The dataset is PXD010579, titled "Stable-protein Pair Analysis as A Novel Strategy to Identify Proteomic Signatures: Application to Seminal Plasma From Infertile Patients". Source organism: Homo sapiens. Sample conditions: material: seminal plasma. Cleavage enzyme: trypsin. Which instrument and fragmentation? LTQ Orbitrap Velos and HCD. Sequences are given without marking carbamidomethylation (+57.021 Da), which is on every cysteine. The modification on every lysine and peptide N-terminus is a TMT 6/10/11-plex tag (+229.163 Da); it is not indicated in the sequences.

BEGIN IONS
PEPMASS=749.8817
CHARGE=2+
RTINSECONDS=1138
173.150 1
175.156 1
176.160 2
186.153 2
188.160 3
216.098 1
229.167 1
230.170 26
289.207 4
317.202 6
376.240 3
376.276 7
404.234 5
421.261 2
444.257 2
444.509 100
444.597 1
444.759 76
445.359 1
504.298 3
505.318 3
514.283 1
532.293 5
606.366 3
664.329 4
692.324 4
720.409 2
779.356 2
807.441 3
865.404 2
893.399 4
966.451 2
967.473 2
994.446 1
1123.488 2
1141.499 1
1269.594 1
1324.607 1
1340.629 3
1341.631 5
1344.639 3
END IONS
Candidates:
1) SSQCSNTEK, 0.99
Chemical formula: C54[13C]8H105N15[15N]2O23S | Intensity explained: 31% | Backbone bonds with an ion: 8 of 8 | Protein: Semenogelin-2 (SEMG2, Q02383) | Taxon: Homo sapiens | Neutral mass: 1497.749 Da | Termini: one end was not made by the enzyme | Residues the ladder does not order: none
Fragment annotation: 376.28 (y1), 505.32 (y2), 606.37 (y3), 720.41 (y4), 807.44 (y5), 967.47 (y6), 317.20 (b1), 404.23 (b2), 532.29 (b3), 692.32 (b4), 779.36 (b5), 893.40 (b6), 994.45 (b7), 1123.49 (b8), 514.28 (b3-H2O), 289.21 (a1), 376.24 (a2), 504.30 (a3), 664.33 (a4), 865.40 (a6), 966.45 (a7), 230.17 (whole tag)